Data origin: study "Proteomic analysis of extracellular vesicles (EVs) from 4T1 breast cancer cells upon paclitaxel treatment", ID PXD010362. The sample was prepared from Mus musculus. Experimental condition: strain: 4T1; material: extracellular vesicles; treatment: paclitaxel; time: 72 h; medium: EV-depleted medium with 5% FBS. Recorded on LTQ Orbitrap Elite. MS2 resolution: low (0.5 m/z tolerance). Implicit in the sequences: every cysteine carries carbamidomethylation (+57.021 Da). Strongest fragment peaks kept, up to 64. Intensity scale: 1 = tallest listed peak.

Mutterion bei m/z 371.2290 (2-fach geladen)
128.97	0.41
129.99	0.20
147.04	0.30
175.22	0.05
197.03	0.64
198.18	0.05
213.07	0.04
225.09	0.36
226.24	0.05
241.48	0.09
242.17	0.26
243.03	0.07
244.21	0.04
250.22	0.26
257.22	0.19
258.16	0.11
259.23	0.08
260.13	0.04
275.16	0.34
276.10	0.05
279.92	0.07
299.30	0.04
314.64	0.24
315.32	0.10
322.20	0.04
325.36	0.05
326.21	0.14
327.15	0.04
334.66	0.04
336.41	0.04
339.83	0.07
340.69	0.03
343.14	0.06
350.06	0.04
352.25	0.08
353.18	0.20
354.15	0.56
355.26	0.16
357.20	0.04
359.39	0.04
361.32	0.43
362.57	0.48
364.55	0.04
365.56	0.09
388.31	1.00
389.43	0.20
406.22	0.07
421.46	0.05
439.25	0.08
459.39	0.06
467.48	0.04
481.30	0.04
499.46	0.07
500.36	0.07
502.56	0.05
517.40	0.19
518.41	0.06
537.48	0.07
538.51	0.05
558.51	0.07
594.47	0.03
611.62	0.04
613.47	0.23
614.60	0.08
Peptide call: ELAALPK, probability 0.55 / [Acetyl]-SLAIPAK, probability 0.05
Observed mass: 740.443 Da
Explained peaks for the first candidate: 128.97 y1-H2O, 147.04 y1, 225.09 b2-H2O, 250.22 y5++, 362.57 p-H2O++, 499.46 y5